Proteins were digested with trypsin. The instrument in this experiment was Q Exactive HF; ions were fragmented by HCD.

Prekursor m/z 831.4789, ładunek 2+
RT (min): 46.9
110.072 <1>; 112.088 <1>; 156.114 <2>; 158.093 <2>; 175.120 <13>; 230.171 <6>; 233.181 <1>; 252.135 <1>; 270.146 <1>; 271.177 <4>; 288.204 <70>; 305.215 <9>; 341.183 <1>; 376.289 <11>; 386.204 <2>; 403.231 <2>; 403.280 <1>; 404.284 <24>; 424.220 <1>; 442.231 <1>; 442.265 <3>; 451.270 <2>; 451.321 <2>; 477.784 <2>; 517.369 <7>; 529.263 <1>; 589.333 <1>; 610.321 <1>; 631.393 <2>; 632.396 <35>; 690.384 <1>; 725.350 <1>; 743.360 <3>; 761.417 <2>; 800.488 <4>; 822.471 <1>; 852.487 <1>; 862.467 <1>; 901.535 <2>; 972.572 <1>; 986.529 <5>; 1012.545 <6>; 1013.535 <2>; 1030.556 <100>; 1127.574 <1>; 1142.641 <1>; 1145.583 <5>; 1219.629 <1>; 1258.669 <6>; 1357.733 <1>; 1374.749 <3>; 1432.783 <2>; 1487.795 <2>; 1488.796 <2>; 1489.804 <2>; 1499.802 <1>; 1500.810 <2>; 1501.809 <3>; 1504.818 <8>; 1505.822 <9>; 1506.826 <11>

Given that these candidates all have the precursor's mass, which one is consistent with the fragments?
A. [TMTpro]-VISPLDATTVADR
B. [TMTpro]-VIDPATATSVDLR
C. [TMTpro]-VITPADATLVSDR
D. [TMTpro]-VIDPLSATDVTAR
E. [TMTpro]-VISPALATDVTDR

B
Matched b and y ions per candidate: 5 for A, 17 for B, 10 for C, 7 for D and 5 for E.

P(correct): 99%
Annotated peaks: {"y1+": 175.120, "y2+": 288.204, "y3+": 403.231, "y5+": 589.333, "y6+": 690.384, "y7+": 761.417, "y8+": 862.467, "y10+": 1030.556, "y11+": 1145.583, "y12+": 1258.669, "b1+": 404.284, "b2+": 517.369, "b3+": 632.396, "b5+": 800.488, "b6+": 901.535, "b7+": 972.572, "b11+": 1374.749, "y1-NH3+": 158.093, "y2-NH3+": 271.177, "y3-NH3+": 386.204, "y10-H2O+": 1012.545, "y10-NH3+": 1013.535, "y11-H2O+": 1127.574, "b9-H2O+": 1142.641, "a1+": 376.289, "p-H2O++": 822.471, "PAT-H2O internal": 252.135, "PAT internal": 270.146, "PATA internal": 341.183, "PATAT internal": 442.231, "PATATS internal": 529.263, "immonium R-NH3": 112.088, "tag ion": 305.215}